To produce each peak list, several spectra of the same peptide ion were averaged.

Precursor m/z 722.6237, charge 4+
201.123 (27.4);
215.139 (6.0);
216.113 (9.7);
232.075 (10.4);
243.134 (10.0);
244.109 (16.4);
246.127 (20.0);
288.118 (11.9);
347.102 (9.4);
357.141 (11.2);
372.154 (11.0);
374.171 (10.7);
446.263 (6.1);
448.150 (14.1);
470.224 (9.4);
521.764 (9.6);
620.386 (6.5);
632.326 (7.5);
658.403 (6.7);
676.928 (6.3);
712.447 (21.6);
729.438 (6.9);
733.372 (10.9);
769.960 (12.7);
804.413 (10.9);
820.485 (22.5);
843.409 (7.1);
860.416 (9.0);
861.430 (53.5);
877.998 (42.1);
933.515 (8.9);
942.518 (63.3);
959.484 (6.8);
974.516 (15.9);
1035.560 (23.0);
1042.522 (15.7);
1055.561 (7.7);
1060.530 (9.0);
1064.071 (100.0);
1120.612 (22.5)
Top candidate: SITDAC[+57.0215]IGWEDTDALLRQLANAVKAR
Confidence: 0.99
Other contenders: none close
Mods: carbamidomethylation on C6; Protein: Phospho-2-dehydro-3-deoxyheptonate aldolase, Phe-sensitive (aroG, P0AB91); Species: Escherichia coli
Ions assigned:
201.123 b(2)+
215.139 int. IT
216.113 int. GW-CO
232.075 int. AC[+57.0215]
244.109 int. GW
288.118 int. TDA
347.102 int. DAC[+57.0215]
448.150 int. TDAC[+57.0215]
470.224 b(5)-H2O+
620.386 y(11)++
658.403 y(6)+
676.928 y(12)++
712.447 y(13)++
729.438 y(7)+
769.960 y(14)++
820.485 y(15)++
877.998 y(16)++
933.515 y(17)-H2O++
942.518 y(17)++
1035.560 y(18)++
1055.561 y(19)-NH3++
1064.071 y(19)++
1120.612 y(20)++

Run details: The analysed material came from Escherichia coli. Frag. method: HCD.